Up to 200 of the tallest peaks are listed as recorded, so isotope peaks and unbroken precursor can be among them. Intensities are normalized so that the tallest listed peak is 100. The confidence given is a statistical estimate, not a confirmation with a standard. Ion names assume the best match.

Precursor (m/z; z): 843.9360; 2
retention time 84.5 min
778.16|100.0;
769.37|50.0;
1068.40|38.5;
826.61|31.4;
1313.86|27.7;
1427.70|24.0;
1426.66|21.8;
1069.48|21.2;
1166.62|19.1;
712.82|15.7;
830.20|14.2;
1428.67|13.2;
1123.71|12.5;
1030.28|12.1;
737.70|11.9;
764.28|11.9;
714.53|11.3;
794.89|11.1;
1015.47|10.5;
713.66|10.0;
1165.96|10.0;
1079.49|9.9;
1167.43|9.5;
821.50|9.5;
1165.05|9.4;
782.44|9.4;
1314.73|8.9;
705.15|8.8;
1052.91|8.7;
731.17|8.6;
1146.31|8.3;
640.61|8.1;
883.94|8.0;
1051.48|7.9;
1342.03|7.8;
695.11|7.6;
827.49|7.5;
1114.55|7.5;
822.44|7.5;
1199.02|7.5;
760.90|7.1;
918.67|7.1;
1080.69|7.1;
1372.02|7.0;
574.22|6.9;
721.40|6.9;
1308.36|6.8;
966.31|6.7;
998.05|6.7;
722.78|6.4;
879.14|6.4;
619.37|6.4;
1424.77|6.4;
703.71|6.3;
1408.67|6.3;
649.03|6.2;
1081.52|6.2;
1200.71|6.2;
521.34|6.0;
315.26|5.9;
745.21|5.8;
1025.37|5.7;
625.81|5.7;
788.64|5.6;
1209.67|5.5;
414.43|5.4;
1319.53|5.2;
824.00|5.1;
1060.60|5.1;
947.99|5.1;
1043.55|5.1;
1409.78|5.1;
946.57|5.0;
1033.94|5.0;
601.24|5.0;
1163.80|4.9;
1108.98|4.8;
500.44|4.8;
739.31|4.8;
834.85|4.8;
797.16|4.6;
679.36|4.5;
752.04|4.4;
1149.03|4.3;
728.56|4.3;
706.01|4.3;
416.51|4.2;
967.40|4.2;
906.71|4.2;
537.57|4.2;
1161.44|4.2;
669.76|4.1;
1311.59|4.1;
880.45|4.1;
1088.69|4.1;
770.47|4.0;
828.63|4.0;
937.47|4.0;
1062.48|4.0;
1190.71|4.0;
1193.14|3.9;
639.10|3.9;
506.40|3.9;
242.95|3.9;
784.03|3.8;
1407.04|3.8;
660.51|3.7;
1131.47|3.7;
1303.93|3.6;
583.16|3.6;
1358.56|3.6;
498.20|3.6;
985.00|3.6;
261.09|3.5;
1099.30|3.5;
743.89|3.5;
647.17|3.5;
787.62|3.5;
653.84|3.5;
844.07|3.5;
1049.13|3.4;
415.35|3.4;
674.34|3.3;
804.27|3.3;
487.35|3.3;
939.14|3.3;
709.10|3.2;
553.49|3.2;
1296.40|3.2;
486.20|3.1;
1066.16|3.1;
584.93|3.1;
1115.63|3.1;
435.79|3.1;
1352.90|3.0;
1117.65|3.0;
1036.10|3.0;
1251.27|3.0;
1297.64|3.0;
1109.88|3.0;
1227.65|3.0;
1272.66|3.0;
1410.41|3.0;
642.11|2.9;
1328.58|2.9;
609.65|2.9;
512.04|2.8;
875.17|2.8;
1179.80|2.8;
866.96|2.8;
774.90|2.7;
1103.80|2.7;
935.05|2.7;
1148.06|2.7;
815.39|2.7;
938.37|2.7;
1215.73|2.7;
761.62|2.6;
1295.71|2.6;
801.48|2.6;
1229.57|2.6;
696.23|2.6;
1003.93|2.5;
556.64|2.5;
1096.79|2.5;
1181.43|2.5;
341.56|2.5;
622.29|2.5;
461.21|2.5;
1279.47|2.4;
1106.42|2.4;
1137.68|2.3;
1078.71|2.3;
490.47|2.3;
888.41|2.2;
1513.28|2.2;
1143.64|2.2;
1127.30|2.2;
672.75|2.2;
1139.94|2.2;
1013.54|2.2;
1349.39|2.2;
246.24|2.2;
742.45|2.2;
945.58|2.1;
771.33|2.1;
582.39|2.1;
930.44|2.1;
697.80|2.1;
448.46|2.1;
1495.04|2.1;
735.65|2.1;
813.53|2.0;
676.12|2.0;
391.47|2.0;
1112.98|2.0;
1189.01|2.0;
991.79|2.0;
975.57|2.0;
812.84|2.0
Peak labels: 261.09 -> y2 +QN; 521.34 -> y4 +FL; 721.40 -> y6 +LS; 1068.40 -> y9 +PLH; 1311.59 -> y11 +NE; 1424.77 -> y12 +L; 712.82 -> y12(2+); 1079.49 -> b9; 1166.62 -> b10 +S; 1426.66 -> b12 +FL; 778.16 -> b13(2+) +Q; 601.24 -> b5-H2O; 1408.67 -> b12-H2O; 1069.48 -> y9 iso1; 1167.43 -> b10 iso1; 1427.70 -> b12 iso1
ID: FDLNEPLHLSFLQN
ID confidence: 99%
Formula: C78H115N19O23; Monoisotopic mass: 1685.8413 Da; Explained intensity: 24%; Bond coverage: 8 of 13; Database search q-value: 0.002; From protein: Ubiquitin-like modifier-activating enzyme 6 (UBA6, A0AVT1); Residues: 747-760; Taxon: Homo sapiens; Observed mass: 1685.857 Da; Cleavage: one end was not made by the enzyme

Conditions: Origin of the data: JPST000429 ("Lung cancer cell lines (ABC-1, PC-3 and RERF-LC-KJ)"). The origin of the sample is Homo sapiens. Sample details: strain: RERF-LC-KJ; material: cells; health: lung adenocarcinoma. Digested with trypsin. The peptide ions were fragmented by CID; the mass spectrometer was LTQ Orbitrap. Low-resolution MS/MS; allow 0.5 m/z on fragment masses.